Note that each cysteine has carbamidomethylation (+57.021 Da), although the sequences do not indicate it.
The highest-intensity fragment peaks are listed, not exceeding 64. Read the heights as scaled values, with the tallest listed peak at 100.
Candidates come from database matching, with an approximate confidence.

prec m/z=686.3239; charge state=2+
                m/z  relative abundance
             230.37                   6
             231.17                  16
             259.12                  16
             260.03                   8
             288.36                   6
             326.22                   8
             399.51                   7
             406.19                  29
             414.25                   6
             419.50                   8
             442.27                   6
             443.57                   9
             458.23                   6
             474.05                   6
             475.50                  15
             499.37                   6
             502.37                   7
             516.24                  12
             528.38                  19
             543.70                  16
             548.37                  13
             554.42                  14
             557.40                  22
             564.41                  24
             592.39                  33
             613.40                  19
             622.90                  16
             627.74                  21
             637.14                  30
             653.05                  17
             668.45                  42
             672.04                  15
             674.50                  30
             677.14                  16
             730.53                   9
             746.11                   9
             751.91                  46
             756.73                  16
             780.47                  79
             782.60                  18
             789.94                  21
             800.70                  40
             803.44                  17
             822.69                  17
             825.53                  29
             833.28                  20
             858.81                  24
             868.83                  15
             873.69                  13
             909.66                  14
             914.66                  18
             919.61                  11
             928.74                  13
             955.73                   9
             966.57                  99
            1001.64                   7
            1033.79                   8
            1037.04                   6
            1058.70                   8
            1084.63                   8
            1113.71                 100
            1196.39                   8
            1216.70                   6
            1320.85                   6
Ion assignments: 231.17 = a2 | 259.12 = b2 | 288.36 = y2 | 406.19 = b3 | 548.37 = y8-H2O²⁺ | 557.40 = y8²⁺ | 564.41 = y4 | 592.39 = b4 | 622.90 = y9²⁺ | 780.47 = y6 | 966.57 = y7 | 1084.63 = b8 | 1113.71 = y8
Best candidate: [Delta:H(2)C(2)]-TMFWSEFEIR (0.75); another sequence or form (0.25)

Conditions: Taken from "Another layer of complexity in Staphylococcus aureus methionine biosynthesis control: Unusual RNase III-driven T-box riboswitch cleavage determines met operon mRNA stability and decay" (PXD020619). Species of origin: Staphylococcus aureus subsp. aureus str. Newman. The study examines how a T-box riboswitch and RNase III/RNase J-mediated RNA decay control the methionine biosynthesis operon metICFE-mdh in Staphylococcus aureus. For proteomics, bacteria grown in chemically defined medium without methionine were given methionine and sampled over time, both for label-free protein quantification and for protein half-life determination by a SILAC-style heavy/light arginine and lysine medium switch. Conditions of this sample: strain: Newman; material: cells; medium: chemically defined medium without methionine; treatment: methionine addition after methionine deprivation; dose: 10 mM methionine. The protein sample was treated with trypsin for digestion. Fragments were measured at unit resolution, so match them within 0.5 m/z.